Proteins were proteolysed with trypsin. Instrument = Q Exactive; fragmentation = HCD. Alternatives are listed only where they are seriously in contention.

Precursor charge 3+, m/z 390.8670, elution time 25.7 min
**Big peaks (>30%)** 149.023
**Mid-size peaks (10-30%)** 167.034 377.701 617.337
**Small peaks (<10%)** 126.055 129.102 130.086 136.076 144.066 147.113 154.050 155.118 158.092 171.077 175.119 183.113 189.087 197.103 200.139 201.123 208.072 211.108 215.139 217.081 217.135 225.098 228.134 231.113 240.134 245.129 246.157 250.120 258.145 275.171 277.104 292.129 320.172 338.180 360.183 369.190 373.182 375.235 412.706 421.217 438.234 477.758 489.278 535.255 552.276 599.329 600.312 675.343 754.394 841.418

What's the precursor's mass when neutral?
1169.579 Da, i.e. (m/z − 1.00728) × 3.

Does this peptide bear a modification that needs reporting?
No, none.

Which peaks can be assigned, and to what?
175.119: y_1; 375.235: y_3; 489.278: y_4; 617.337: y_5; 754.394: y_6; 377.701: y_6^2; 421.217: y_7^2; 477.758: y_8^2; 217.081: b_2; 158.092: y_1-NH3; 599.329: y_5-H2O; 600.312: y_5-NH3; 369.190: y_6-NH3^2; 412.706: y_7-NH3^2; 189.087: a_2; 320.172: internal-LSH-H2O; 338.180: internal-LSH

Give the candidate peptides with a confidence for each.
#1 SELSHQNSLR (0.99)